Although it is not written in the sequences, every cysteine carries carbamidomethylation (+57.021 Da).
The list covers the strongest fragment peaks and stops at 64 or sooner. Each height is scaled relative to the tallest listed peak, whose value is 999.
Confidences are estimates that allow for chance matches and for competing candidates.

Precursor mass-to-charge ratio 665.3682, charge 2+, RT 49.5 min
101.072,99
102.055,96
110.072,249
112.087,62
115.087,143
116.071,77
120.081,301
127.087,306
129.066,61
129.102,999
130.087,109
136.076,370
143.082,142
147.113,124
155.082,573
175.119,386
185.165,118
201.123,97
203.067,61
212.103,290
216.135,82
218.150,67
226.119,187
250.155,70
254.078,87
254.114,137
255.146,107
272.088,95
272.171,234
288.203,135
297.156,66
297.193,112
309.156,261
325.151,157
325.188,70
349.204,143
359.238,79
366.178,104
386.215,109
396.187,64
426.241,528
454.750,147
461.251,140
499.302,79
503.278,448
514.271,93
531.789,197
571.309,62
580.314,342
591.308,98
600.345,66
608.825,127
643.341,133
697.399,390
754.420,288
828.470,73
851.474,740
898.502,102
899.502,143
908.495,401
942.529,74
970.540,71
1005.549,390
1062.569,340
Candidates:
1. LGPGPGPGPTLNPR (near certain, 99%)
PTMs: none | Formula: C59H96N18O17 | Calculated monoisotopic mass: 1328.7201 Da | Source protein: Decreased expression in renal and prostate cancer protein (DERPC, P0CG12) | Location: 119-132 | Taxon: Homo sapiens | Neutral mass: 1328.722 Da | Order not fixed by the main ion series: none
What each peak is:
* 112.087 = immonium R-NH3
* 127.087 = internal GP-CO
* 155.082 = internal GP
* 175.119 = y1
* 212.103 = internal NP
* 250.155 = b3-H2O
* 255.146 = y2-NH3
* 272.171 = y2
* 297.193 = a4
* 309.156 = internal GPGP
* 325.188 = b4
* 386.215 = y3
* 426.241 = y8^2
* 454.750 = y9^2
* 461.251 = b6-H2O
* 499.302 = y4
* 503.278 = y10^2
* 531.789 = y11^2
* 571.309 = y12-H2O^2
* 580.314 = y12^2
* 600.345 = y5
* 608.825 = y13^2
* 697.399 = y6
* 754.420 = y7
* 851.474 = y8
* 908.495 = y9
* 1005.549 = y10
* 1062.569 = y11

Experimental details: The sample material stems from Homo sapiens. Experimental condition: material: peripheral blood mononuclear cells; treatment: untreated control; extract: nuclear proteins; method: Q Exactive LC-MS/MS. The spectra were recorded with HCD fragmentation.